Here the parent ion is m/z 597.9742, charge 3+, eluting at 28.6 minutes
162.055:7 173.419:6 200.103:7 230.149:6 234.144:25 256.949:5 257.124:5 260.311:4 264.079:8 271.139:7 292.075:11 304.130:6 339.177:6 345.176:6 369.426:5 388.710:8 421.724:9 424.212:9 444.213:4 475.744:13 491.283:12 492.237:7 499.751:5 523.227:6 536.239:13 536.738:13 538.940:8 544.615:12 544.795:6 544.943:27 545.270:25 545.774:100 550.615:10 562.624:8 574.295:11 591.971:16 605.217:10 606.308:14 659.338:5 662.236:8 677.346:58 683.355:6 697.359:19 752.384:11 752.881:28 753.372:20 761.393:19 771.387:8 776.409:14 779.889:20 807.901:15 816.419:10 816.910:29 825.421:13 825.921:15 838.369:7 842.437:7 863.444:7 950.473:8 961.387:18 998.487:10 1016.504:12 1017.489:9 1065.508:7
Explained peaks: 200.103: int AQ, 230.149: int TK, 234.144: y_2, 257.124: int QQ, 271.139: b_3, 339.177: y_6²⁺, 345.176: y_3-H2O, 388.710: y_7²⁺, 421.724: b_8²⁺, 475.744: y_9²⁺, 491.283: y_4, 499.751: b_10-H2O²⁺, 550.615: y_15³⁺, 574.295: y_16³⁺, 591.971: parent-H2O³⁺, 606.308: y_5, 659.338: y_6-H2O, 677.346: y_6, 697.359: y_13²⁺, 752.384: y_14-H2O²⁺, 752.881: y_14-NH3²⁺, 761.393: y_14²⁺, 771.387: b_15-NH3²⁺, 776.409: y_7, 779.889: b_15²⁺, 816.419: y_15-H2O²⁺, 816.910: y_15-NH3²⁺, 825.421: y_15²⁺, 825.921: y_15²⁺ M+1, 842.437: b_8, 863.444: y_8, 950.473: y_9, 998.487: b_10-H2O, 1016.504: b_10, 1065.508: y_10
Best candidate: AAQQTKVDSSVADKESK
Estimated confidence: very high
Mods: none
Error: -0.1 ppm
Backbone bonds with an ion: 12 of 16
Protein: Oxaloacetate decarboxylase alpha subunit (ABID13_002800, A0AA41K5X9)
Measured neutral mass: 1790.901 Da

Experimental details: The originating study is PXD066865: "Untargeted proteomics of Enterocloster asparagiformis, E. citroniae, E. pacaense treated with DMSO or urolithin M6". Sample details: material: cell lysate; treatment: vehicle (DMSO); time: 4 h. Digestion protease: trypsin. MS used: Orbitrap Fusion.